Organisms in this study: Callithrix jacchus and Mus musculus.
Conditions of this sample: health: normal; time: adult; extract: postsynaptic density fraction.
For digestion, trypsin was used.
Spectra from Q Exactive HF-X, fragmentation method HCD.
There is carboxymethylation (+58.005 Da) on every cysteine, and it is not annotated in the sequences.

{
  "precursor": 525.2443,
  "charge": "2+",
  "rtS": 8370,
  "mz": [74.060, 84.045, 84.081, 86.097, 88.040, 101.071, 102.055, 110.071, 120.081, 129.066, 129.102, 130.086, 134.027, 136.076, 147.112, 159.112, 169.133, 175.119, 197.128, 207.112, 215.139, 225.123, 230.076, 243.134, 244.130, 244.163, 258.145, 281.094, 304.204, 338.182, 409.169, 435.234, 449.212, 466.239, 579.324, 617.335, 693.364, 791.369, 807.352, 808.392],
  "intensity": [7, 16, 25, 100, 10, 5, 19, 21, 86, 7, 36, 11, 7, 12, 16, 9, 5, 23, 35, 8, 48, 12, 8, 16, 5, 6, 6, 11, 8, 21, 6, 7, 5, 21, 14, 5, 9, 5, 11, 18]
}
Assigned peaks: y1 = 147.112 | y7 = 807.352 | b2 = 243.134 | y1-H2O = 129.102 | y1-NH3 = 130.086 | y2-H2O = 258.145 | b2-H2O = 225.123 | a2 = 215.139 | imm. E-H2O = 84.045 | imm. K-NH3 = 84.081 | imm. L/I = 86.097 | imm. D = 88.040 | imm. E = 102.055
Proposed peptide: LELCADAEK, probability 0.30; or EILEGCAEK, probability 0.05; or another sequence or form, probability 0.65
Neutral mass: 1048.474 Da